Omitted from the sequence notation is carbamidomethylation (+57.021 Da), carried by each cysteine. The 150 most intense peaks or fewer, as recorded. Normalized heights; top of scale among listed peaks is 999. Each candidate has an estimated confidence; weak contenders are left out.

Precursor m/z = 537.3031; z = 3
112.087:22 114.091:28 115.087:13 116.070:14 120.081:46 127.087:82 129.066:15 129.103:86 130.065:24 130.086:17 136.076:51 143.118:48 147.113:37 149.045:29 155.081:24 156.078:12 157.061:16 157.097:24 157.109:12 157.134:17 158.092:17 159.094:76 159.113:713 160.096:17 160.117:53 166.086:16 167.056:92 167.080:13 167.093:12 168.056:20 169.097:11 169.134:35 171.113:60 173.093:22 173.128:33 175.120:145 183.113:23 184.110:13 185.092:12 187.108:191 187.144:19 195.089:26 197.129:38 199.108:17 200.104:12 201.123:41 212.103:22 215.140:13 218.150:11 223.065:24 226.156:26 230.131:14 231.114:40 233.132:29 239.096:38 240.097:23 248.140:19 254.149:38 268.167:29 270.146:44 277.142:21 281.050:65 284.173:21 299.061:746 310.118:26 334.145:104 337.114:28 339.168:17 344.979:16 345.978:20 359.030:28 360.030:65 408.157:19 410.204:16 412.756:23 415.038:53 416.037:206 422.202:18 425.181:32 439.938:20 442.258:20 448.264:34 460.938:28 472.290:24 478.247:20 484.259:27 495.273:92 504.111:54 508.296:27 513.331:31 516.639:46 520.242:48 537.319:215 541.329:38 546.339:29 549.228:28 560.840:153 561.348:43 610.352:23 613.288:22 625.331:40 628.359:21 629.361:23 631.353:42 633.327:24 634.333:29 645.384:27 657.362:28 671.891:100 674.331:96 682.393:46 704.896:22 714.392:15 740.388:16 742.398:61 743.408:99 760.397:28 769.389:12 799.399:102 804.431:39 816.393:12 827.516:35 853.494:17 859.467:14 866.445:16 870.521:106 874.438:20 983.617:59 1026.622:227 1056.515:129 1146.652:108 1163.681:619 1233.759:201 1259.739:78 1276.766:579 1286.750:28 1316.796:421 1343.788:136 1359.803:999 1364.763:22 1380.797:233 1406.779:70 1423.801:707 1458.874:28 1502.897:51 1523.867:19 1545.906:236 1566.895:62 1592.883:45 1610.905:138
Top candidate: unidentified
Measured neutral mass: 1608.887 Da

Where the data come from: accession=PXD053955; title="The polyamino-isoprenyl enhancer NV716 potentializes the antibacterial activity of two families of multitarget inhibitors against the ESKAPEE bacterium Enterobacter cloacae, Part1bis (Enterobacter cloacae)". The biological material was derived from Enterobacter cloacae. The protein sample was treated with trypsin for digestion. MS/MS acquired on Q Exactive Plus. Fragments with a clear isotope pattern were recalculated as singly charged ions.